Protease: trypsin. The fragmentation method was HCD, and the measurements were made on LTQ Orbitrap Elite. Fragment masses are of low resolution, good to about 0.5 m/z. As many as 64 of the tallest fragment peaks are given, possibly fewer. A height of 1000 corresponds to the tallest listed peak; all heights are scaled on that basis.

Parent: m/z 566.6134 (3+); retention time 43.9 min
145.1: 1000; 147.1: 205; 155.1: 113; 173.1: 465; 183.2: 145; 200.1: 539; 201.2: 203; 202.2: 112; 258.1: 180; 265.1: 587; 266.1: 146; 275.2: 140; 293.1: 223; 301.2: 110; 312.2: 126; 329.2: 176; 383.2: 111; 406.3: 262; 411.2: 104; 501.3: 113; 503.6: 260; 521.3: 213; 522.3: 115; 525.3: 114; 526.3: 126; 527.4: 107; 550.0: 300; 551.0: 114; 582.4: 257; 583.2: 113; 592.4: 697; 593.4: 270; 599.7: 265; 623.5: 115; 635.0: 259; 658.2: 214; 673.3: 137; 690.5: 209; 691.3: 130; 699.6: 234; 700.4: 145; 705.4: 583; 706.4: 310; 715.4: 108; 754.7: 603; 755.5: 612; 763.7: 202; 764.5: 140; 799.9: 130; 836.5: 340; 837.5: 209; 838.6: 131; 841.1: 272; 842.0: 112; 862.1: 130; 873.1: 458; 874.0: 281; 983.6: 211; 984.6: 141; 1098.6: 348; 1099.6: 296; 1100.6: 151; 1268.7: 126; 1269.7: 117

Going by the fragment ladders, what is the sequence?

Precursor: m/z 566.6134; charge: 3+; neutral mass: 1696.818 Da.

y ladder, read from the C-terminal end, beginning with water plus a proton (19.018):
y1 147.1: +128.1 = K/Q
y2 275.2: +128.1 = K/Q
y3 406.3: +131.1 = M
y4 521.3: +115.0 = D
y5 592.4: +71.1 = A
y6 705.4: +113.0 = L/I
y7 836.5: +131.1 = M
y8 983.6: +147.1 = F
y9 1098.6: +115.0 = D
y11 1268.7: +170.1 = a gap consistent with A + V, or G + L/I
From the last y ion up to MH+: 429.1 = unidentified residues

Stepping through the b ions from the N-terminus, beginning from a proton (1.007):
b2 173.1: +172.1 = a gap consistent with A + T, or D + G
b3 301.2: +128.1 = K/Q
b5 501.3: +200.1 = a gap consistent with A + E, or C + P, or L/I + S, or T + V
b7 715.4: +214.1 = a gap consistent with D + V, or L/I + T

Given the precursor mass, the b ion at 301.2 and the y ion at 1268.7 break bonds that are 128.9 apart: E
Given the precursor mass, the b ion at 501.3 and the y ion at 1268.7 break bonds that are 71.2 apart: A
Given the precursor mass, the b ion at 501.3 and the y ion at 1098.6 break bonds that are 98.9 apart: V

These singly charged ions give only part of the sequence: {172.1}(K/Q)EAVDFMLADM(K/Q)(K/Q). Mass does not tell L from I, so L stands for either.

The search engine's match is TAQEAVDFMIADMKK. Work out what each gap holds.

Gap 172.1 -> TA (172.085)
The whole peptide comes to 1696.816 Da, against 1696.818 measured.

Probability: 0.99
Peak assignments:
y1 +K 147.1
y2 +K 275.2
y3 +M 406.3
y4 +D 521.3
y5 +A 592.4
y6 +I 705.4
y7 +M 836.5
y8 +F 983.6
y9 +D 1098.6
y9(2+) 550.0
y11 +AV 1268.7
y11(2+) 635.0
y12(2+) +E 699.6
y13(2+) +Q 763.7
b2 +TA 173.1
b3 +Q 301.2
b5 +EA 501.3
b7 +VD 715.4
y12-H2O(2+) 690.5
b2-H2O 155.1
a2 145.1
y5 isotope 593.4
y6 isotope 706.4
y7 isotope 837.5
y8 isotope 984.6
y9 isotope 1099.6
y11 isotope 1269.7